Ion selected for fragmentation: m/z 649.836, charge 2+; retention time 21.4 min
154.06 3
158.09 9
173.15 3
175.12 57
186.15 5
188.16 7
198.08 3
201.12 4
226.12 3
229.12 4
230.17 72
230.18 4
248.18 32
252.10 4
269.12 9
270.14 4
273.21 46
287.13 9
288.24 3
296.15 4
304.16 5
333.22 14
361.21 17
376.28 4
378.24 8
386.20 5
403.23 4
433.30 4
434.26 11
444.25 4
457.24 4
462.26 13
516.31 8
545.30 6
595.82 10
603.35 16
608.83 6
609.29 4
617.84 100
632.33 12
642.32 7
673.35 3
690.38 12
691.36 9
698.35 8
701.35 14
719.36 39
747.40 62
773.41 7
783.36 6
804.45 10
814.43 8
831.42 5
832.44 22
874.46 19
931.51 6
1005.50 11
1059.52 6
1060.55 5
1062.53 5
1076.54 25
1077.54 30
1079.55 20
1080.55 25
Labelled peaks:
ion	m/z
y_1-NH3	158.09
y_1	175.12
intact tag	230.17
y_2-NH3	287.13
y_2	304.16
a_1	333.22
b_1	361.21
y_3-NH3	386.20
y_3	403.23
a_2	434.26
b_2-H2O	444.25
b_2	462.26
y_4	516.31
b_3-CH4SO	545.30
y_5	603.35
b_3	609.29
precursor-CH4SO++	617.84
b_4-CH4SO	632.33
y_6-NH3	673.35
y_6	690.38
b_5-CH4SO	719.36
y_7-CH4SO	773.41
b_5	783.36
b_6-CH4SO	832.44
y_8-CH4SO	874.46
b_7-CH4SO	931.51
Ranked matches:
  [TMT6plex]-MTM[Oxidation]SSLVER | 0.99
Mods: a TMT 6/10/11-plex tag on the N-terminus and oxidation on M3
Backbone bonds with an ion: 8 of 8
Measured neutral mass: 1297.657 Da

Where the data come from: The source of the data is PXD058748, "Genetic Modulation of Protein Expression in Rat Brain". The sample under study is from Rattus norvegicus. Sample conditions: material: whole brain. Digestion enzyme: trypsin. Instrument = Orbitrap Fusion; fragmentation = HCD.